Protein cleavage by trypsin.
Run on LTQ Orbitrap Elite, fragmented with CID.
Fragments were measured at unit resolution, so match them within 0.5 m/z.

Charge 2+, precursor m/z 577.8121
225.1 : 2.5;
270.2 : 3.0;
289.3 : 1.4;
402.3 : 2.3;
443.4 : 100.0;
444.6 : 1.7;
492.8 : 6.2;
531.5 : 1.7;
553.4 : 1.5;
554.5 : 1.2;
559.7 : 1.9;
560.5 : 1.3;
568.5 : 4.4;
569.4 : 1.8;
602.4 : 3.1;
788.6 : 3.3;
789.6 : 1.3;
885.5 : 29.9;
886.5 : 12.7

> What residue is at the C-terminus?
Arginine (R).

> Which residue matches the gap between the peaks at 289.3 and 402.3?
A residue mass of 113.1, that of leucine or isoleucine (L/I), matches the observed gap of 113.0.

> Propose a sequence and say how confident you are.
{"LGVPGEAELGGR": 0.99}

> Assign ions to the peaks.
270.2 b3, 289.3 y3, 402.3 y4, 443.4 y9 2+, 492.8 y10 2+, 553.4 b6, 602.4 y6, 788.6 y8, 789.6 y8 isotope, 885.5 y9, 886.5 y9 isotope

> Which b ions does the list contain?
b3 and b6.

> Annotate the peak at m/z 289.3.
m/z 289.3 corresponds to y3, i.e. the last 3 residues (GGR), charge 1+.

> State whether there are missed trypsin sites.
Zero.